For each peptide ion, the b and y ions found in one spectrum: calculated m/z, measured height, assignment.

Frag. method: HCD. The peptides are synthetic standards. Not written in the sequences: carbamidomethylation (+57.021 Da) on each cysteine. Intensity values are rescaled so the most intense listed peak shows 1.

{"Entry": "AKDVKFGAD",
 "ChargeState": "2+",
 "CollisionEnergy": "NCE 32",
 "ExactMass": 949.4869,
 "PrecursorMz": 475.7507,
 "mz_array": [134.045, 200.139, 205.082, 262.103, 315.166, 373.713, 409.172, 414.235, 440.232, 537.267, 542.330, 636.335, 689.398, 746.420, 751.362, 817.457, 879.457],
 "intensity_array": [0.15, 0.26, 0.08, 0.04, 0.16, 0.03, 0.19, 0.06, 0.38, 0.51, 0.03, 0.40, 0.02, 0.05, 1.00, 0.04, 0.04],
 "label": ["y1+", "b2+", "y2+", "y3+", "b3+", "b7++", "y4+", "b4+", "y8++", "y5+", "b5+", "y6+", "b6+", "b7+", "y7+", "b8+", "y8+"]}

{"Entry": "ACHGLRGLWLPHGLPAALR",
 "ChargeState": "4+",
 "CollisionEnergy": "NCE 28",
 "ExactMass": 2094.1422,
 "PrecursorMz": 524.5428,
 "mz_array": [175.119, 232.075, 264.169, 288.203, 359.240, 369.134, 430.277, 433.227, 466.277, 466.912, 485.919, 519.644, 523.614, 526.266, 527.330, 576.346, 579.644, 582.808, 603.323, 622.032, 631.335, 640.414, 675.376, 697.436, 699.864, 728.375, 784.917, 834.494, 904.480, 931.547, 1164.609],
 "intensity_array": [0.06, 0.10, 0.26, 0.02, 0.01, 0.03, 0.04, 0.03, 0.10, 0.28, 0.83, 0.03, 0.34, 0.10, 1.00, 0.23, 0.02, 0.20, 0.04, 0.71, 0.09, 0.03, 0.09, 0.27, 0.04, 0.14, 0.07, 0.05, 0.03, 0.05, 0.05],
 "label": ["y1+", "b2+", "y5++", "y2+", "y3+", "b3+", "y4+", "b8++", "y9++", "b12+++", "b13+++", "y14+++", "b14+++", "b9++", "y5+", "y16+++", "b16+++", "b10++", "b17+++", "y17+++", "b11++", "y6+", "y18+++", "y7+", "b12++", "b13++", "b14++", "y8+", "b17++", "y9+", "b10+"]}

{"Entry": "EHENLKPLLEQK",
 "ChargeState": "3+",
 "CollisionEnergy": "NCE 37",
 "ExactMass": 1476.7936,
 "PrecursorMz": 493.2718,
 "mz_array": [147.113, 267.109, 275.171, 364.221, 396.151, 404.214, 424.717, 428.269, 510.194, 517.298, 537.801, 623.278, 630.382, 674.883, 727.435, 751.373, 855.530],
 "intensity_array": [0.27, 0.91, 0.37, 0.26, 0.48, 0.23, 0.02, 0.01, 0.46, 0.60, 0.01, 0.21, 0.41, 0.01, 1.00, 0.03, 0.04],
 "label": ["y1+", "b2+", "y2+", "y6++", "b3+", "y3+", "b7++", "y7++", "b4+", "y4+", "b9++", "b5+", "y5+", "y11++", "y6+", "b6+", "y7+"]}

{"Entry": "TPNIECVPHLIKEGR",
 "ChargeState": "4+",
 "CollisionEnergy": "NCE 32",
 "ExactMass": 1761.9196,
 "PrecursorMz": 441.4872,
 "mz_array": [175.119, 181.095, 199.108, 232.140, 313.151, 317.191, 358.227, 361.183, 403.557, 426.235, 426.756, 475.283, 484.266, 489.278, 524.817, 554.631, 555.277, 581.290, 602.362, 604.832, 669.353, 715.308, 715.446, 725.895, 782.917, 852.505, 949.558, 1048.626],
 "intensity_array": [0.11, 0.03, 0.10, 0.18, 0.07, 0.08, 0.04, 0.18, 0.11, 0.11, 0.37, 1.00, 0.02, 0.20, 0.05, 0.03, 0.13, 0.01, 0.25, 0.22, 0.14, 0.05, 0.34, 0.04, 0.02, 0.05, 0.17, 0.02],
 "label": ["y1+", "y3++", "b2+", "y2+", "b3+", "y8+++", "y6++", "y3+", "y10+++", "b4+", "y7++", "y8++", "y12+++", "y4+", "y9++", "y14+++", "b5+", "b10++", "y5+", "y10++", "y11++", "b6+", "y6+", "y12++", "y13++", "y7+", "y8+", "y9+"]}

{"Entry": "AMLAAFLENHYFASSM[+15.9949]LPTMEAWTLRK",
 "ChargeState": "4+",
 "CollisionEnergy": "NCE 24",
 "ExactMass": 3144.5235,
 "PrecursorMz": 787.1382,
 "mz_array": [147.113, 203.085, 235.147, 316.169, 387.206, 458.243, 517.346, 605.312, 616.826, 631.305, 673.368, 746.886, 767.038, 790.402, 810.052, 833.918, 847.747, 869.437, 896.770, 920.449, 942.971, 944.128, 961.481, 981.823, 1024.503, 1025.503, 1232.646],
 "intensity_array": [0.15, 0.86, 0.07, 0.63, 0.31, 0.18, 0.07, 0.09, 0.33, 0.06, 0.20, 0.09, 0.07, 0.09, 0.10, 0.20, 0.35, 0.13, 0.74, 0.98, 0.12, 1.00, 0.21, 0.93, 0.18, 0.18, 0.26],
 "label": ["y1+", "b2+", "y5+++", "b3+", "b4+", "b5+", "y4+", "b6+", "y10++", "b11++", "y11++", "y12++", "y19+++", "y13++", "y20+++", "y14++", "y21+++", "y15++", "y22+++", "y23+++", "y16++", "y24+++", "b9+", "y25+++", "y17++", "y26+++", "y10+"]}